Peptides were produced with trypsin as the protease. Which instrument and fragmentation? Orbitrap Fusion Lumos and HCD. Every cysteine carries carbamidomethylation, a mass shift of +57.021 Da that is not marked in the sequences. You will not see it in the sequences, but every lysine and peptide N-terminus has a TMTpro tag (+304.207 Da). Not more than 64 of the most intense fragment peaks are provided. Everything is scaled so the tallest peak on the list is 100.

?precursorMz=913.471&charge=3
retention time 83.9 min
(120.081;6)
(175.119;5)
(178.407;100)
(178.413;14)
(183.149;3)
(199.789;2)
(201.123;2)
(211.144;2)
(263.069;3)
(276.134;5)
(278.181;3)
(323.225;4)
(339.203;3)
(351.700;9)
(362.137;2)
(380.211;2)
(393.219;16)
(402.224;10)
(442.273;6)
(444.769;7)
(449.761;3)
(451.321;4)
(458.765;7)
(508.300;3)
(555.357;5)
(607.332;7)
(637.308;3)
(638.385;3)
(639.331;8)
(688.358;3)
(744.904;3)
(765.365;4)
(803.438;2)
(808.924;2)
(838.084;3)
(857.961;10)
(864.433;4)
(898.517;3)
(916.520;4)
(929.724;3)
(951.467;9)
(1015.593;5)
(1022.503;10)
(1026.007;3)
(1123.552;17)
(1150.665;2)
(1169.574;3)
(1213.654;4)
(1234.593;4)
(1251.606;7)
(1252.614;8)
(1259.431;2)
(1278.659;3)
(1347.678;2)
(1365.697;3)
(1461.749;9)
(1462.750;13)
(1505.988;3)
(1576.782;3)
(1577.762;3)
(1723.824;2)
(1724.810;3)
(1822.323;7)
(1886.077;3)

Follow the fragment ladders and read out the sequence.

Precursor record: m/z 913.471 | charge 3+ | neutral mass 2737.391 Da.

y series | from C-terminus | start H2O + H+ (19.018):
y1 175.119: +156.101 = R
y ion 637.308: +462.189 = residues not identified by this step
y ion 765.365: +128.057 = Q
y ion 864.433: +99.068 = V
y ion 951.467: +87.034 = S
y ion 1022.503: +71.036 = A
y ion 1123.552: +101.049 = T
y ion 1251.606: +128.054 = Q
y ion 1461.749: +210.143 = a gap that could be L/I + P
y ion 1576.782: +115.033 = D
From: last y ion; to: whole peptide (MH+); difference: 1161.62 = residues not identified by this step

b series, read from the N-terminus, beginning at a proton (1.007):
b1 442.273: +441.266 = H with the terminal +304.21
b2 555.357: +113.084 = L/I
b4 803.438: +248.081 = a gap that could be M(+15.99) + T
b5 916.520: +113.082 = L/I
b6 1015.593: +99.073 = V

b 1015.593 plus y 1576.782 differs from the neutral mass plus two protons by 147.03 = M(+15.99)

Putting the steps together: HL[gap 248.081]LVM(ox)D[gap 210.143]QTASVQ[gap 462.189]R. This is not a full sequence. I and L are not distinguished.

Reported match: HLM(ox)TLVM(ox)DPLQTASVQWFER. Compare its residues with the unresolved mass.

248.081: M(ox)T, 248.083 by calculation
210.143: PL, 210.137 by calculation
462.189: WFE, 462.190 by calculation
The peptide's calculated mass is 2737.389 Da.

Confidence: very strong, 99%
Annotated peaks:
mz,ion
175.119,y1
637.308,y4
765.365,y5
864.433,y6
951.467,y7
1022.503,y8
1123.552,y9
1251.606,y10
1461.749,y12
1576.782,y13
442.273,b1
555.357,b2
278.181,b2++
351.700,b3++
803.438,b4
402.224,b4++
916.520,b5
458.765,b5++
1015.593,b6
508.300,b6++
639.331,b8++
1234.593,y10-NH3
1347.678,y11-NH3
393.219,b4-H2O++
898.517,b5-H2O
449.761,b5-H2O++
1213.654,b8-CH4SO
183.149,PL-CO internal
211.144,PL internal
263.069,M(ox)D internal
339.203,PLQ internal
362.137,VM(ox)D internal
120.081,immonium F
1252.614,y10 isotope
1462.750,y12 isotope